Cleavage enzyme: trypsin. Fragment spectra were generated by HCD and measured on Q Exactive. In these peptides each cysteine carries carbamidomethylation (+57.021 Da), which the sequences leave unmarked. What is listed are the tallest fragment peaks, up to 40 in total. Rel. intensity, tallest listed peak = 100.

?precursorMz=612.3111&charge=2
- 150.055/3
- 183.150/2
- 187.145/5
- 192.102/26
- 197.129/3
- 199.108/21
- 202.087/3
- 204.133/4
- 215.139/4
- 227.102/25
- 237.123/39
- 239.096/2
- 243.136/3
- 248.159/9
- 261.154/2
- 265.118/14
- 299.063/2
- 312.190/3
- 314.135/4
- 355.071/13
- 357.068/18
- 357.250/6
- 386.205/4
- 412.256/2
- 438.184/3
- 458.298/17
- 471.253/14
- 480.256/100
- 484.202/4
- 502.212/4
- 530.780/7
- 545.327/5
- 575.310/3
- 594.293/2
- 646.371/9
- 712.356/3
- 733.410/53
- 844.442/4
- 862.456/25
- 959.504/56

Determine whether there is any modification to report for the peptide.
None to report.

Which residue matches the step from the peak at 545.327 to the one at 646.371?
The observed gap, 101.044, agrees with the residue mass of threonine (T), 101.048.

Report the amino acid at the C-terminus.
Lysine (K).

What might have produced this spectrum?
YTPESTSPLTK [99%]

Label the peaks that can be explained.
int(LT-CO) 187.145; int(LT-H2O) 197.129; int(TP) 199.108; int(LT) 215.139; int(PE) 227.102; a2 237.123; y2 248.159; b2 265.118; int(PLT) 312.190; int(PES) 314.135; y4 458.298; y9-H2O²⁺ 471.253; y9²⁺ 480.256; int(PESTS) 502.212; y10²⁺ 530.780; y5 545.327; y6 646.371; y7 733.410; y8-H2O 844.442; y8 862.456; y9 959.504

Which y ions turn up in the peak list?
y2, y4, y5, y6, y7, y8, y9 and y10.

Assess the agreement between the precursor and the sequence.
Compared with the calculated m/z (612.3113), the error amounts to -0.4 ppm.